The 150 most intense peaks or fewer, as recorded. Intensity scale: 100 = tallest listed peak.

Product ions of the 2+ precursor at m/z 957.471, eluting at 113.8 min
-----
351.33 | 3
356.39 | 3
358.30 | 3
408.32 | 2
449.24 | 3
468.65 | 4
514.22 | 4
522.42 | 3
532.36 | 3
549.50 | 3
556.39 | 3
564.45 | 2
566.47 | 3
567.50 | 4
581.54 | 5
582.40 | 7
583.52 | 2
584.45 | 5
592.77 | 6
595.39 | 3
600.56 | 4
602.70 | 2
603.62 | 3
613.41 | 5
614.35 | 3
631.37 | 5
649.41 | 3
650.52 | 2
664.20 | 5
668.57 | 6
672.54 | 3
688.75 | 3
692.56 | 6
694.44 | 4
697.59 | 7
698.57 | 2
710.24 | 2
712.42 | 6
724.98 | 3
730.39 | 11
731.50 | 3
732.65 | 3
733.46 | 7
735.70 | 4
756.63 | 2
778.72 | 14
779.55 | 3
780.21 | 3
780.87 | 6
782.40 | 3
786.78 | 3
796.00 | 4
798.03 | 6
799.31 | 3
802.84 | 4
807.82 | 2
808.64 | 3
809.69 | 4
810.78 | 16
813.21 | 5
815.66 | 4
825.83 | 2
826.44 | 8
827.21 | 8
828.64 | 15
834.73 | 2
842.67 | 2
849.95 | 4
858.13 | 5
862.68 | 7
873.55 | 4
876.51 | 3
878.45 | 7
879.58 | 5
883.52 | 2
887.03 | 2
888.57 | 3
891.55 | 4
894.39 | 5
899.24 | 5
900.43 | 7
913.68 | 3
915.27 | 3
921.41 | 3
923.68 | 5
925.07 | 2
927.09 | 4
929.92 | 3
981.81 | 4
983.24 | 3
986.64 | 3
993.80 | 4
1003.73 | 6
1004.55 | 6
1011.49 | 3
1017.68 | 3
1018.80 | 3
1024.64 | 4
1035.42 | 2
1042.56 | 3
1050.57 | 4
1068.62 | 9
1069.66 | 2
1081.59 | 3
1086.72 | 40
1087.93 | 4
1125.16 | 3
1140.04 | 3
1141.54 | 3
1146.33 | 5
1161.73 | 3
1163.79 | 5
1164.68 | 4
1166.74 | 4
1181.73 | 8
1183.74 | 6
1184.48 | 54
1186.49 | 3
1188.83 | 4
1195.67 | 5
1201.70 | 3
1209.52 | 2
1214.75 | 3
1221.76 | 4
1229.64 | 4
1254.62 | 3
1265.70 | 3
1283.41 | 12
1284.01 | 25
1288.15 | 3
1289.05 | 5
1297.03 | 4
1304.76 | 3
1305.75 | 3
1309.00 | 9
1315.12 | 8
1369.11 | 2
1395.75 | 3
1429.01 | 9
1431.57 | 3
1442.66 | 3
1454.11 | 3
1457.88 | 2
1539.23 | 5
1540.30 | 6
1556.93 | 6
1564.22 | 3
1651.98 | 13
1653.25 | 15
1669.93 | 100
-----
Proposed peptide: TETEAVVDQIDLNGALPE [0.99]
Modifications: none
Molecular formula: C81H132N20O33
Theoretical neutral mass: 1912.9266 Da
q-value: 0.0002
Protein match: Probable eukaryotic translation initiation factor 2 subunit beta (tif212, P56329)
Residues: 2-19
Protein's organism: Schizosaccharomyces pombe
Identified fragments:
- 358.30: y_3
- 532.36: b_5
- 600.56: y_6
- 613.41: b_6-H2O
- 631.37: b_6
- 712.42: b_7-H2O
- 730.39: b_7
- 731.50: b_7 iso1
- 828.64: y_8
- 923.68: y_9-H2O
- 1068.62: b_10-H2O
- 1086.72: b_10
- 1166.74: y_11-H2O
- 1183.74: b_11-H2O
- 1184.48: y_11
- 1201.70: b_11
- 1284.01: y_12
- 1429.01: b_13
- 1556.93: b_15
- 1651.98: b_16-H2O
- 1669.93: b_16

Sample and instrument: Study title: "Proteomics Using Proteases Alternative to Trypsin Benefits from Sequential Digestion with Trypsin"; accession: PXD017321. Sample organism: Schizosaccharomyces pombe OY26. Experimental condition: strain: oy26; material: whole cell lysate; extract: in-gel digest with GluC. Peptides were produced with Glu-C as the protease. Instrument: LTQ Orbitrap Elite; fragmentation: CID. Low-resolution MS/MS; allow 0.5 m/z on fragment masses.